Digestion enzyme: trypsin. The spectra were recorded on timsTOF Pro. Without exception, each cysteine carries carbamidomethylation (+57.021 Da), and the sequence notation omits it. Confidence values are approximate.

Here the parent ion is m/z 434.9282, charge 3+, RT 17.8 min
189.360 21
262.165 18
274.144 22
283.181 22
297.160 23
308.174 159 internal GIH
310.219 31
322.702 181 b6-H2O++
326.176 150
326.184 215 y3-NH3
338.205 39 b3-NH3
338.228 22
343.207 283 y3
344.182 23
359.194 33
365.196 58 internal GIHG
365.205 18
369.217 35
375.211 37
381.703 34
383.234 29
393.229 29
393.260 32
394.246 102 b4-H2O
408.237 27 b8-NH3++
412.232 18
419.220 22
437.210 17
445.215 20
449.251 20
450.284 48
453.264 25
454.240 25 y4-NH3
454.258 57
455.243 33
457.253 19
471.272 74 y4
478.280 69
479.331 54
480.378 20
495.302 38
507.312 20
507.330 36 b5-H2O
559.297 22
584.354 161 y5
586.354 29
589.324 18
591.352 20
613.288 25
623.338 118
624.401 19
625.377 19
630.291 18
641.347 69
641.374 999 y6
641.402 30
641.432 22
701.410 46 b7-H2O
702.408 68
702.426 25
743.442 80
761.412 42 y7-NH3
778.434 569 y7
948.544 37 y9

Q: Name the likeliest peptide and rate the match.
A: QILGIHGLQPAR (almost certain)

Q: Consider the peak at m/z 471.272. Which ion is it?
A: That's y4 at m/z 471.272, in other words the last 4 residues (QPAR), charge 1+.

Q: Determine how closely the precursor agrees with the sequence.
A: Error in ppm: +4.6 (calculated m/z 434.9262).

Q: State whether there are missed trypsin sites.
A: No missed sites.